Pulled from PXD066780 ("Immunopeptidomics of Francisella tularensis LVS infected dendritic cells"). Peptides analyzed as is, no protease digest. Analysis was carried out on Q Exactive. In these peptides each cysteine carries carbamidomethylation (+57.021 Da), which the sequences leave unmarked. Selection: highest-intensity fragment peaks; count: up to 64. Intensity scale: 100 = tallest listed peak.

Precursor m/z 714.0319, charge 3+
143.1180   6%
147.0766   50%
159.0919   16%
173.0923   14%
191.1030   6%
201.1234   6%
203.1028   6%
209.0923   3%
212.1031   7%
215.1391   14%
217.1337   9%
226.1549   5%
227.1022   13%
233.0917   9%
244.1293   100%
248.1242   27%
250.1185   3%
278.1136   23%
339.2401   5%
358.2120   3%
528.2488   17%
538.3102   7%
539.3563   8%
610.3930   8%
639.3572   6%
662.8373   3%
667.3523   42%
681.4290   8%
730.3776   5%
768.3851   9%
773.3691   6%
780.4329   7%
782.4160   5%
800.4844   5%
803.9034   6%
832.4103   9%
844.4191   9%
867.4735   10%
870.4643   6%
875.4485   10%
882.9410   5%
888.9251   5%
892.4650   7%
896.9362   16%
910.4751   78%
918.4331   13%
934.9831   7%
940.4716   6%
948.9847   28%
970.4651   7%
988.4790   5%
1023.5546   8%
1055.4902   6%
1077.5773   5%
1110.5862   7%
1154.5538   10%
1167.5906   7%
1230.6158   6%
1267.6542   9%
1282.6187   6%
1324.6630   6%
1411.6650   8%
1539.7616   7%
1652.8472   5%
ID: FPLKEDNWSLPNRAVEPQ (probable)
Modified residues: none; Molecular formula: C97H146N26O29; Theoretical neutral mass: 2139.0749 Da; Matched intensity: 53%; Bond coverage: 8 of 17; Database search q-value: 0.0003; Source protein: Phospholipid transfer protein (Pltp, P55065)
Peak identities:
143.1180   6% [unassigned]
147.0766   50% [y1]
159.0919   16% [immonium W]
173.0923   14% [unassigned]
191.1030   6% [unassigned]
201.1234   6% [SL internal]
203.1028   6% [unassigned]
209.0923   3% [unassigned]
212.1031   7% [PN internal]
215.1391   14% [unassigned]
217.1337   9% [a2]
226.1549   5% [unassigned]
227.1022   13% [y2-NH3]
233.0917   9% [unassigned]
244.1293   100% [y2]
248.1242   27% [unassigned]
250.1185   3% [unassigned]
278.1136   23% [unassigned]
339.2401   5% [PLK internal]
358.2120   3% [b3]
528.2488   17% [unassigned]
538.3102   7% [PNRAV internal]
539.3563   8% [unassigned]
610.3930   8% [unassigned]
639.3572   6% [unassigned]
662.8373   3% [unassigned]
667.3523   42% [PNRAVE internal]
681.4290   8% [unassigned]
730.3776   5% [b6]
768.3851   9% [unassigned]
773.3691   6% [unassigned]
780.4329   7% [unassigned]
782.4160   5% [unassigned]
800.4844   5% [unassigned]
803.9034   6% [unassigned]
832.4103   9% [unassigned]
844.4191   9% [b7]
867.4735   10% [unassigned]
870.4643   6% [unassigned]
875.4485   10% [unassigned]
882.9410   5% [y15-H2O(2+)]
888.9251   5% [unassigned]
892.4650   7% [y8-H2O]
896.9362   16% [unassigned]
910.4751   78% [y8]
918.4331   13% [unassigned]
934.9831   7% [unassigned]
940.4716   6% [b16-NH3(2+)]
948.9847   28% [b16(2+)]
970.4651   7% [unassigned]
988.4790   5% [unassigned]
1023.5546   8% [y9]
1055.4902   6% [unassigned]
1077.5773   5% [unassigned]
1110.5862   7% [y10]
1154.5538   10% [unassigned]
1167.5906   7% [unassigned]
1230.6158   6% [b10]
1267.6542   9% [unassigned]
1282.6187   6% [unassigned]
1324.6630   6% [unassigned]
1411.6650   8% [unassigned]
1539.7616   7% [unassigned]
1652.8472   5% [unassigned]